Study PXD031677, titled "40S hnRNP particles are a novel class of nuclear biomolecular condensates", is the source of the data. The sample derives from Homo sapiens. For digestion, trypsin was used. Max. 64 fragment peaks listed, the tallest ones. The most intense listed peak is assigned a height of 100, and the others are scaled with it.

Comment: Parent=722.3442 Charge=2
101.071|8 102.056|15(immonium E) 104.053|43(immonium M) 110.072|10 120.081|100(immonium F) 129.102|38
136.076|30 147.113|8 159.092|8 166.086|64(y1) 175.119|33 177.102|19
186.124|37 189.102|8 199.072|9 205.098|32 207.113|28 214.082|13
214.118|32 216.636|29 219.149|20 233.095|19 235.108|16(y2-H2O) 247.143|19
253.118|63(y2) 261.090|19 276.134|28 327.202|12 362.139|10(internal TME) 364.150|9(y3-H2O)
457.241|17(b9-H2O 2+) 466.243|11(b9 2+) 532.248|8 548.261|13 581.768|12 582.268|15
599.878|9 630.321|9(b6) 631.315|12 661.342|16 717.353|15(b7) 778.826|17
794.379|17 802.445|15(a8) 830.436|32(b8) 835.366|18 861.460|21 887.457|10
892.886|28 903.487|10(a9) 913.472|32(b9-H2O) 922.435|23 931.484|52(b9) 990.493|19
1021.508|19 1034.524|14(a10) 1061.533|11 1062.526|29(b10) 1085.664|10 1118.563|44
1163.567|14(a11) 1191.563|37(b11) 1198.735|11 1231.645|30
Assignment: DRLSASSLTMESF
Reliability: 99%
PTMs: none
Calculated mass: 1442.6711 Da
Precursor mass error: +1.9 ppm
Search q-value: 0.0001
Protein match: Heterogeneous nuclear ribonucleoprotein U (HNRNPU, Q00839)
Protein's organism: Homo sapiens
Neutral mass: 1442.674 Da
Peptide ends: one end was not made by the enzyme
Residues the ladder does not order: D1-S6